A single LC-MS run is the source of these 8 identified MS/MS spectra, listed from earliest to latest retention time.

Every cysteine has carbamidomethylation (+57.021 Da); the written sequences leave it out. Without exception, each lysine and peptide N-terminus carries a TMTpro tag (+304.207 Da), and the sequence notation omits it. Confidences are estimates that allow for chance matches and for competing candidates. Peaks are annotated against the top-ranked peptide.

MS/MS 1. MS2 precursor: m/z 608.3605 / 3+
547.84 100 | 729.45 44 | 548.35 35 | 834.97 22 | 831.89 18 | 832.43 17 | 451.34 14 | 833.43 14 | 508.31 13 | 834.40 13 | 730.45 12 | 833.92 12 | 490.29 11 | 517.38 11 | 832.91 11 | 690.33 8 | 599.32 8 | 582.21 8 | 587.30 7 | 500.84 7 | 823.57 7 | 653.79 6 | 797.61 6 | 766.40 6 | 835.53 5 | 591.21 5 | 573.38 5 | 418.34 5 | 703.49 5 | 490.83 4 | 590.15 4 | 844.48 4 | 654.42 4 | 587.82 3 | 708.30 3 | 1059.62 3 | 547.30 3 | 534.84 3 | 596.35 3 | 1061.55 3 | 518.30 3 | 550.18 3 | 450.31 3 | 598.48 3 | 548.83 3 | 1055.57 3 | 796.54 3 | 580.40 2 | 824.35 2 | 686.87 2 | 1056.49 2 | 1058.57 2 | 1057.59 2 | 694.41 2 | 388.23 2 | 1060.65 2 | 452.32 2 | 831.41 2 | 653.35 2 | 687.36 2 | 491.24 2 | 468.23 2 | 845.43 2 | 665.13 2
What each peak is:
* 418.34 = b1
* 451.34 = y1
* 452.32 = y1 isotope
* 490.29 = y6 2+
* 500.84 = b6 2+
* 517.38 = b2
* 518.30 = b2 isotope
* 547.84 = y7 2+
* 580.40 = y2-H2O
* 598.48 = y2
* 653.79 = y9 2+
* 686.87 = b10 2+
* 703.49 = y10 2+
* 729.45 = b4
* 730.45 = b4 isotope
* 766.40 = y4
* 823.57 = y5
* 844.48 = b5
* 845.43 = b5 isotope
Interpretation: LVPDDRGPAFK, confident
Molecular formula: C71[13C]14H137N17[15N]4O22

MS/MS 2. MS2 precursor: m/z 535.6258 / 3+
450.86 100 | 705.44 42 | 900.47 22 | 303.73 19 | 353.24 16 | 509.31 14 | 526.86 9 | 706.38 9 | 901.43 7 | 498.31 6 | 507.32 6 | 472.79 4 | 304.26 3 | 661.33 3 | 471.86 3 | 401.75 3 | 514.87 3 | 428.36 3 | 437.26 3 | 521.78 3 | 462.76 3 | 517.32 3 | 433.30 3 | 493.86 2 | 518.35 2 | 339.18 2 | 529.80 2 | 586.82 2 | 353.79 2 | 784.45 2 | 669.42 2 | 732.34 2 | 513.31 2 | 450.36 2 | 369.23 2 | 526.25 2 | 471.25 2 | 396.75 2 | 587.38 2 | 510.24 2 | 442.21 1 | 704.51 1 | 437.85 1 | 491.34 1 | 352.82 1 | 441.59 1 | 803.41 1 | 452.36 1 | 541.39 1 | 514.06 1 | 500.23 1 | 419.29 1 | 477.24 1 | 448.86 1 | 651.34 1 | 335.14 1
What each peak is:
* 303.73 = b3 2+
* 304.26 = y2
* 353.24 = b4 2+
* 428.36 = b6-H2O 2+
* 433.30 = y3
* 437.26 = b6 2+
* 450.86 = y8 2+
* 472.79 = b7 2+
* 509.31 = b2
* 510.24 = b2 isotope
* 586.82 = b9 2+
* 661.33 = y5
* 705.44 = b4
* 706.38 = b4 isotope
* 784.45 = b5-H2O
* 900.47 = y8
* 901.43 = y8 isotope
Interpretation: GFPVPAAEVEER, confident
Molecular formula: C66[13C]7H114N16[15N]2O22

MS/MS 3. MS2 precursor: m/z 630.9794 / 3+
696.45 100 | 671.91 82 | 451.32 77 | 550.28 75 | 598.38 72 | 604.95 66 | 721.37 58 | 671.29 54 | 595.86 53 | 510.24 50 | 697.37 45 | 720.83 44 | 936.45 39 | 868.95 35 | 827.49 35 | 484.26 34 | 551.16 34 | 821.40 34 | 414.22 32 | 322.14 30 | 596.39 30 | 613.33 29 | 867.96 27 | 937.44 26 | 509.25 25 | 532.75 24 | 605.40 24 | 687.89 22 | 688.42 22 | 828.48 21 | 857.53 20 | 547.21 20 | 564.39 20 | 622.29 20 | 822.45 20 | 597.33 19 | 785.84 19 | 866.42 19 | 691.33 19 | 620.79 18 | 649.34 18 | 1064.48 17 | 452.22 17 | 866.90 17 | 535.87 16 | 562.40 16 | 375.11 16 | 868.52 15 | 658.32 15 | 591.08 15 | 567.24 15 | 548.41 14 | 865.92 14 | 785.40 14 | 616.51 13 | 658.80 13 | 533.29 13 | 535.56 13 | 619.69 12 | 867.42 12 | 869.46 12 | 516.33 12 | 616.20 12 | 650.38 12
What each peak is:
* 322.14 = y2
* 451.32 = y3
* 452.22 = y3 isotope
* 532.75 = y9 2+
* 535.87 = b6 2+
* 550.28 = y4
* 551.16 = y4 isotope
* 564.39 = b7 2+
* 598.38 = y10 2+
* 649.34 = y5
* 671.29 = b9 2+
* 696.45 = b3
* 697.37 = b3 isotope
* 720.83 = b10 2+
* 785.84 = b11 2+
* 821.40 = y7
* 822.45 = y7 isotope
* 827.49 = b4
* 828.48 = b4 isotope
* 936.45 = y8
* 1064.48 = y9
Interpretation: EYVMQDGDVVEFR, confident
Molecular formula: C77[13C]7H128N18[15N]2O27S

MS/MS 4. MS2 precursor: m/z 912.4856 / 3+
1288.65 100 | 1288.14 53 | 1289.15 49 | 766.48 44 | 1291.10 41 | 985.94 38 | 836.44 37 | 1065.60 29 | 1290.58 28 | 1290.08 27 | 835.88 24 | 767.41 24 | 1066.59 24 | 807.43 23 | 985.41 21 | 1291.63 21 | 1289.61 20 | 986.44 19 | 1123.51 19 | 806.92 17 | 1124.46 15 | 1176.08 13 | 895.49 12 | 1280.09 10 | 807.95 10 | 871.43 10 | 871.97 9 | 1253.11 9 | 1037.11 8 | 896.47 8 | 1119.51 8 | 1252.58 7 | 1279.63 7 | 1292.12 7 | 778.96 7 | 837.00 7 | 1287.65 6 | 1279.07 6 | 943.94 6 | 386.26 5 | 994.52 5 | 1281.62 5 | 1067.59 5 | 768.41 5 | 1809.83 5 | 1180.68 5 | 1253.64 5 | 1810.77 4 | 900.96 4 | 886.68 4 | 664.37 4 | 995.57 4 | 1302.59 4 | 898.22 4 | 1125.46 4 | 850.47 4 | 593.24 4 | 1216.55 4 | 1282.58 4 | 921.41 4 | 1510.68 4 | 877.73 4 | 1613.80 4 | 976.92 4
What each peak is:
* 386.26 = y4
* 593.24 = b3
* 664.37 = b4
* 766.48 = y8
* 767.41 = y8 isotope
* 807.43 = y13 2+
* 835.88 = b10 2+
* 850.47 = b5
* 871.43 = b11 2+
* 895.49 = y9
* 896.47 = y9 isotope
* 985.94 = b13 2+
* 994.52 = y10
* 1065.60 = y11
* 1066.59 = y11 isotope
* 1123.51 = b8
* 1124.46 = b8 isotope
* 1176.08 = b17 2+
* 1180.68 = y12
* 1253.11 = b19 2+
Interpretation: GACAWGTDKDAVEPGLLGPGR, confident
Molecular formula: C107[13C]14H193N29[15N]4O36S

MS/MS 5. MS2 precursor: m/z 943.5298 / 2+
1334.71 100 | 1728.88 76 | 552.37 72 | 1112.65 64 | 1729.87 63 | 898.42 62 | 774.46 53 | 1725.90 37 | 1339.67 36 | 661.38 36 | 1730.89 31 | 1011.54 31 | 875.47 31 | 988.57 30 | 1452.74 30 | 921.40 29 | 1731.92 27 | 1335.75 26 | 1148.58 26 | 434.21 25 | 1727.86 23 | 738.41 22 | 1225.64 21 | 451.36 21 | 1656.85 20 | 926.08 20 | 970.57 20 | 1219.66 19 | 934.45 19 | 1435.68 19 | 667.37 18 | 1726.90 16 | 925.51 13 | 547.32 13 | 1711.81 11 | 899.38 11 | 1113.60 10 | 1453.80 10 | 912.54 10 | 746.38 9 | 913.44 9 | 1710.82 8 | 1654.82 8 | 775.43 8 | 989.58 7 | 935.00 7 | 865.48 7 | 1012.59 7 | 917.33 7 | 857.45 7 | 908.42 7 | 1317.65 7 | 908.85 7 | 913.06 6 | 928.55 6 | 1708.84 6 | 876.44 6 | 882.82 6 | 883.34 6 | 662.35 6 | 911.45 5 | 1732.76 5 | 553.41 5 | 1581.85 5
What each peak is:
* 434.21 = b1
* 451.36 = y1
* 547.32 = b2
* 552.37 = y2
* 553.41 = y2 isotope
* 661.38 = b3
* 662.35 = b3 isotope
* 667.37 = y3
* 738.41 = y4
* 746.38 = a4
* 774.46 = b4
* 775.43 = b4 isotope
* 857.45 = b5-H2O
* 875.47 = b5
* 876.44 = b5 isotope
* 898.42 = y5
* 899.38 = y5 isotope
* 934.45 = p-H2O 2+
* 970.57 = b6-H2O
* 988.57 = b6
* 989.58 = b6 isotope
* 1011.54 = y6
* 1012.59 = y6 isotope
* 1112.65 = y7
* 1113.60 = y7 isotope
* 1148.58 = b7
* 1219.66 = b8
* 1225.64 = y8
* 1317.65 = b9-NH3
* 1334.71 = b9
* 1335.75 = b9 isotope
* 1339.67 = y9
* 1435.68 = b10
* 1452.74 = y10
* 1453.80 = y10 isotope
Interpretation: ELNITLCADTK, confident
Molecular formula: C69[13C]14H142N16[15N]4O26S

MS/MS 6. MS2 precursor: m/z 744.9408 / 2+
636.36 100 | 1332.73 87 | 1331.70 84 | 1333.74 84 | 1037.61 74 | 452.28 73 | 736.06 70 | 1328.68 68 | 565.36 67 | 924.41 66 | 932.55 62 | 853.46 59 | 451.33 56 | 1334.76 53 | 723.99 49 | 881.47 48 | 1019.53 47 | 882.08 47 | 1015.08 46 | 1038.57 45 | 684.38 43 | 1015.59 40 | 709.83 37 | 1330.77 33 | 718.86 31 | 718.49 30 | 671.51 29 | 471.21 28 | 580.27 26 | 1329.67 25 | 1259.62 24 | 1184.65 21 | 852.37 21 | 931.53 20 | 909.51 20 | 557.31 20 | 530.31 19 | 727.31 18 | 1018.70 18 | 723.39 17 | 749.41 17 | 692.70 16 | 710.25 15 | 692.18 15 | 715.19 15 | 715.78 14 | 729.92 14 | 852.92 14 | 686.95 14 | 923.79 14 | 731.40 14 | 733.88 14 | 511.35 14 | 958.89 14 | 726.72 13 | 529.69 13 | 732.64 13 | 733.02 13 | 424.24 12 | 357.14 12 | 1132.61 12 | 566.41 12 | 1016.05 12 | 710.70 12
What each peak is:
* 424.24 = a1
* 451.33 = y1
* 452.28 = b1
* 565.36 = b2
* 566.41 = b2 isotope
* 580.27 = y2
* 636.36 = b3
* 723.39 = y3-NH3
* 731.40 = b4-H2O
* 736.06 = p-H2O 2+
* 749.41 = b4
* 853.46 = y4
* 909.51 = b5
* 924.41 = y5
* 1037.61 = y6
Interpretation: FLAICEK, confident
Molecular formula: C56[13C]14H115N11[15N]4O17S

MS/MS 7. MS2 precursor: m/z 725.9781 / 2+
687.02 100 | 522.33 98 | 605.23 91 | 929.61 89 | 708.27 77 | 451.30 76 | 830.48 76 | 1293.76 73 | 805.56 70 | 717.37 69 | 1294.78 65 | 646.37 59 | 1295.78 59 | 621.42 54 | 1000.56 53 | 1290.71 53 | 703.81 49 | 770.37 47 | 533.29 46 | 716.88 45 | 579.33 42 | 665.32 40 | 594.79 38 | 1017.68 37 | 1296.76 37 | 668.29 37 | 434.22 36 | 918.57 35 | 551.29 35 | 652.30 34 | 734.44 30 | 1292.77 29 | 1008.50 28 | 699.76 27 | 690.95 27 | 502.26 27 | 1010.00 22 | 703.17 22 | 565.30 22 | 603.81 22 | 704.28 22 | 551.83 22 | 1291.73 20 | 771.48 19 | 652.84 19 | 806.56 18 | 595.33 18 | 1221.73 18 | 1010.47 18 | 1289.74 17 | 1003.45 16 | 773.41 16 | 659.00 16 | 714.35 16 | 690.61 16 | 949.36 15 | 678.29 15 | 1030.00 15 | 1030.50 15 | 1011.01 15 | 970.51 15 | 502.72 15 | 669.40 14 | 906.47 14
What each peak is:
* 434.22 = b1
* 451.30 = y1
* 522.33 = y2
* 533.29 = b2
* 621.42 = y3
* 646.37 = b3
* 716.88 = p-H2O 2+
* 734.44 = y4
* 805.56 = y5
* 806.56 = y5 isotope
* 830.48 = b5
* 918.57 = y6
* 929.61 = b6
* 1000.56 = b7
* 1017.68 = y7
Interpretation: EVLALVAK, confident
Molecular formula: C55[13C]14H121N11[15N]4O17

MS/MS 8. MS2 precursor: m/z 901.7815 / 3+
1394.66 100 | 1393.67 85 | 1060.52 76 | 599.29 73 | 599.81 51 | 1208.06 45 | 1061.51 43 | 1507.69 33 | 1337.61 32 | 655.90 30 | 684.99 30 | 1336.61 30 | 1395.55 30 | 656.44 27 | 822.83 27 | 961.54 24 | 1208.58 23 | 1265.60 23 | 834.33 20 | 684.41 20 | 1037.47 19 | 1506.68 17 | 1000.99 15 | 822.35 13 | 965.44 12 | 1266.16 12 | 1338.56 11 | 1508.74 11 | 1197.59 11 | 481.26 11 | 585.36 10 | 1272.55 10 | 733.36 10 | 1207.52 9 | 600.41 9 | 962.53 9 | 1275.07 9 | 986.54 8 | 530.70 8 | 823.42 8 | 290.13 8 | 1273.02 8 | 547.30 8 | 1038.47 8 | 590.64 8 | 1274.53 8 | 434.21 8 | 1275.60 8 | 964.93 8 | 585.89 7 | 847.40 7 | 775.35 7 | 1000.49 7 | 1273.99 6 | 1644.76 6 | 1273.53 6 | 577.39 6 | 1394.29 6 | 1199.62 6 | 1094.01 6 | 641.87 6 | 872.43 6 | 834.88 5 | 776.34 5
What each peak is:
* 290.13 = y2
* 434.21 = b1
* 481.26 = b6 2+
* 547.30 = b2
* 599.29 = b8 2+
* 655.90 = b9 2+
* 684.41 = b10 2+
* 733.36 = b4
* 775.35 = y6
* 822.83 = y14 2+
* 834.33 = b13 2+
* 847.40 = b5
* 961.54 = b6
* 962.53 = b6 isotope
* 965.44 = b15 2+
* 1000.99 = b16 2+
* 1037.47 = y8
* 1038.47 = y8 isotope
* 1060.52 = b7
* 1061.51 = b7 isotope
* 1094.01 = b17 2+
* 1197.59 = b8
* 1208.06 = b19 2+
* 1265.60 = b20 2+
* 1336.61 = y11
* 1393.67 = y12
* 1506.68 = y13
Interpretation: ELGENNVHIGPSDYVAWLDDR, confident
Molecular formula: C113[13C]7H180N30[15N]2O39

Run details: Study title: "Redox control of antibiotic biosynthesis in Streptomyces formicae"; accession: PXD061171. The sample material stems from Streptomyces formicae. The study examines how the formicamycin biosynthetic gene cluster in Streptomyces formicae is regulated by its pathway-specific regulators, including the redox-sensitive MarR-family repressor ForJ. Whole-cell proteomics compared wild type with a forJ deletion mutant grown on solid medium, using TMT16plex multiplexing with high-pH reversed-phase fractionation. The digest was prepared with trypsin. Instrument: Orbitrap Eclipse (fragmentation by CID). The fragment scans are low resolution (about ±0.5 m/z).